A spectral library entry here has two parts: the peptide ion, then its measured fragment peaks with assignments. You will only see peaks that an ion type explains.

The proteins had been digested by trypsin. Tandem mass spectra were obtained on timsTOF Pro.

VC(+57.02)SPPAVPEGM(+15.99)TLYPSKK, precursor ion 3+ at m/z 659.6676
1630.853 / 869 "y15",
1266.632 / 999 "y11",
1202.637 / 731 "y11-CH4SO",
1169.591 / 189 "y10",
1040.529 / 125 "y9",
919.522 / 112 "y8-CH4SO",
859.440 / 189 "y16++",
836.479 / 260 "y7",
758.393 / 125 "y14-H2O++",
735.441 / 234 "y6",
711.353 / 553 "b7",
683.864 / 184 "y12++ 13C",
683.363 / 176 "y12++",
622.352 / 591 "y5",
612.281 / 240 "b6",
604.337 / 260 "y5-H2O",
525.234 / 138 "internal M(+15.99)TLY",
476.246 / 257 "internal YPSK",
459.291 / 762 "y4",
444.198 / 105 "b4",
435.156 / 130 "internal EGM(+15.99)T",
365.220 / 285 "internal PPAV",
353.181 / 393 "internal SPPA",
260.105 / 107 "b2"
Match probability: 0.99

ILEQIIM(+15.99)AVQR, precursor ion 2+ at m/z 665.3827
1103.591 / 603 "y9",
1039.586 / 532 "y9-CH4SO",
974.540 / 661 "y8",
910.545 / 465 "y8-CH4SO",
846.481 / 949 "y7",
733.402 / 853 "y6",
669.403 / 999 "y6-CH4SO",
620.314 / 471 "y5",
597.354 / 269 "b5",
556.320 / 284 "y5-CH4SO",
484.273 / 433 "b4",
473.281 / 276 "y4",
356.222 / 138 "b3",
227.176 / 364 "b2"
Match probability: 0.99

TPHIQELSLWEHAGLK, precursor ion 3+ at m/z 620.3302
1040.551 / 137 "y9",
1019.550 / 110 "b9",
1001.539 / 61 "b9-H2O",
954.516 / 118 "y8 13C",
953.511 / 110 "y8",
906.469 / 420 "b8",
888.457 / 278 "b8-H2O",
879.477 / 99 "y15++",
878.471 / 63 "a8",
840.434 / 523 "y7",
819.434 / 88 "b7",
802.415 / 69 "b7-NH3",
706.353 / 999 "b6",
688.341 / 96 "b6-H2O",
678.352 / 107 "a6",
654.355 / 701 "y6",
636.350 / 141 "y6-H2O",
605.304 / 76 "internal PHIQE",
603.320 / 75 "b10++",
577.308 / 106 "b5",
566.272 / 126 "internal LWEH",
559.306 / 110 "b5-H2O",
525.312 / 499 "y5",
524.225 / 195 "internal WEHA",
508.251 / 235 "internal HIQE",
476.258 / 77 "internal PHIQ",
453.184 / 127 "internal WEH",
449.246 / 137 "b4",
421.255 / 113 "a4",
420.716 / 71 "y7++",
412.208 / 56 "y7-NH3++",
388.252 / 86 "y4",
379.211 / 80 "internal HIQ",
371.192 / 173 "internal IQE",
336.163 / 80 "b3",
266.126 / 100 "internal HAG"
Match probability: 0.99